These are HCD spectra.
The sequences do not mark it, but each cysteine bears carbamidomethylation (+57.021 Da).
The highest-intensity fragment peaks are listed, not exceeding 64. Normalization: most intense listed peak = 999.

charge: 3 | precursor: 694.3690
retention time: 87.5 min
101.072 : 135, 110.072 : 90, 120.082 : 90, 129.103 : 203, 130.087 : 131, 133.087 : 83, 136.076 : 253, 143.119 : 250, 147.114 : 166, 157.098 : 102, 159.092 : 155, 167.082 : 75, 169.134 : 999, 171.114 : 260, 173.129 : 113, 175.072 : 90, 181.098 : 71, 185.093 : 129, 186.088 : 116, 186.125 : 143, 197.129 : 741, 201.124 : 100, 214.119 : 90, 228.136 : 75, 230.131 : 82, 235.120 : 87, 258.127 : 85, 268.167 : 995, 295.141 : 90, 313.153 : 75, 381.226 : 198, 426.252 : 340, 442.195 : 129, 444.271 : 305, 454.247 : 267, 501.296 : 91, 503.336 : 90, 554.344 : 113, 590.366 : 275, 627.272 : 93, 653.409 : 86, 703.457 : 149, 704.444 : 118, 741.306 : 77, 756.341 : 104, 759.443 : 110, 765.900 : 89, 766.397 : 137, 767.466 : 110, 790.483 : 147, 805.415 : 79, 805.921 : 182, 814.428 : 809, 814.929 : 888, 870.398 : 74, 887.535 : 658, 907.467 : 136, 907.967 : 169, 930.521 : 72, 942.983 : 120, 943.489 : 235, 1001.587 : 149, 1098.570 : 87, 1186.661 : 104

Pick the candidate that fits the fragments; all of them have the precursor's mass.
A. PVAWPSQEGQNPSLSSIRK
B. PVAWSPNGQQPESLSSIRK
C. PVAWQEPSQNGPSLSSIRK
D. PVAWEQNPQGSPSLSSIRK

(A)
A count of matched b and y ions gives 18 for A, 11 for B, 14 for C and 13 for D.

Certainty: 99%
Peak assignments: a2 169.13, b3 268.17, y15^2 M+1 814.93, y15^2 814.43, b2 197.13, y8 887.54, a4 426.25, y8^2 444.27, y5 590.37, b4 454.25, internal-VA 171.11, internal-VA-CO 143.12, y17^2 M+1 943.49, y1-H2O 129.10, y15-NH3^2 805.92, y16^2 M+1 907.97, y1 147.11, imm. W 159.09, y9 1001.59, y6 703.46, y7 790.48, b7 766.40, y16^2 907.47, imm. Q 101.07, y1-NH3 130.09, internal-PSQE 442.20, internal-PS 185.09, y17^2 942.98, internal-GQ 186.09, internal-SL-CO 173.13, y11 1186.66, internal-PS-CO 157.10, internal-SL 201.12, y9^2 501.30, internal-SS 175.07, internal-PSQ-H2O 295.14, y4 503.34, y14^2 765.90, internal-AW 258.13, internal-AW-CO 230.13, y15-H2O^2 805.42, internal-PSQ 313.15, internal-PS-H2O 167.08